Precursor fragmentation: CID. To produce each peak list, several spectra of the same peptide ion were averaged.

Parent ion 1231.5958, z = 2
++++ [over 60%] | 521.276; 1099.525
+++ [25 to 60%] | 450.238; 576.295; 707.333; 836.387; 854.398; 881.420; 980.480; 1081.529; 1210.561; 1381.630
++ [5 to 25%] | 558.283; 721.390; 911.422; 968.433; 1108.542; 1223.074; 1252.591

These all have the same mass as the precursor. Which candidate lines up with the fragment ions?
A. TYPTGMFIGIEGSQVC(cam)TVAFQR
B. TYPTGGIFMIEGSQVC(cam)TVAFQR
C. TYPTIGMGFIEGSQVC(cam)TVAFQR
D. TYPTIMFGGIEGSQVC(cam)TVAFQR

The peptide is TYPTIMFGGIEGSQVC(cam)TVAFQR (D).

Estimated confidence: 99%
Ion assignments: 1099.525 y20^2; 521.276 y4; 854.398 b7; 707.333 b6; 881.420 y7; 450.238 y3; 1081.529 b10; 1381.630 y12; 576.295 b5; 980.480 y8; 836.387 b7-H2O; 1210.561 b11; 1223.074 precursor-NH3^2; 558.283 b5-H2O; 721.390 y6; 911.422 b8; 968.433 b9; 1252.591 y11; 1108.542 y9